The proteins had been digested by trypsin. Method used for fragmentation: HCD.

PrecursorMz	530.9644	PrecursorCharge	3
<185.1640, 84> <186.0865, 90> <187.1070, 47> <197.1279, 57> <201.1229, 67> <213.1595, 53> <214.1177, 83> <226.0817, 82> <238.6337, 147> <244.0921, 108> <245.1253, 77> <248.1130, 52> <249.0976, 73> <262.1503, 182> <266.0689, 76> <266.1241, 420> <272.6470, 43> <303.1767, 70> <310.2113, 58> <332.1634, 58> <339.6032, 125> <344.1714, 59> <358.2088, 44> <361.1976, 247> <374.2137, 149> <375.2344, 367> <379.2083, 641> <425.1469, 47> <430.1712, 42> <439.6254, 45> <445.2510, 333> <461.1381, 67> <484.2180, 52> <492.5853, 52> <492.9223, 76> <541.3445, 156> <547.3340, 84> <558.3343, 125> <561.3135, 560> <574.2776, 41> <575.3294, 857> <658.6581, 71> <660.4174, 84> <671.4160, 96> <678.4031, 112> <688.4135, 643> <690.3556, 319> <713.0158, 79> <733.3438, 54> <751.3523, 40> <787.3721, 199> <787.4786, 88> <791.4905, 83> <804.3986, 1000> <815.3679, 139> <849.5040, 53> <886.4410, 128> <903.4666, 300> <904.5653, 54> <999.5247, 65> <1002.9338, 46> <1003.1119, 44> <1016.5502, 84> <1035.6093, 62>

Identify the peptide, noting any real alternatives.
HQLPVLVNEWLSR
Probability: 99%

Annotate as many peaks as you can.
804.40: y6, 575.33: b5, 688.41: b6, 379.21: b3, 561.31: y4, 266.12: b2, 375.23: y3, 690.36: y5, 903.47: y7, 361.20: b3-H2O, 787.37: y6-NH3, 262.15: y2, 238.63: b4^2, 886.44: y7-NH3, 244.09: int(NE), 787.48: b7, 547.33: a5, 185.16: int(VL-CO), 660.42: a6, 1016.55: y8, 214.12: int(VN), 226.08: int(NE-H2O), 245.13: y2-NH3, 249.10: b2-NH3, 201.12: int(LS), 999.52: y8-NH3, 310.21: int(LPV), 197.13: int(PV), 213.16: int(VL), 248.11: b2-H2O, 358.21: y3-NH3, 272.65: y4-NH3^2, 430.17: int(NEW)

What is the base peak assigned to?
That peak, m/z 804.3986, is y6: the last 6 residues (NEWLSR), charge 1+.

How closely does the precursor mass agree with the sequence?
The error is +2.2 ppm, given a calculated m/z of 530.9632.

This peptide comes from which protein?
Oxidoreductase, FAD-binding (CT0565, Q8KEW7), residues 349 to 361.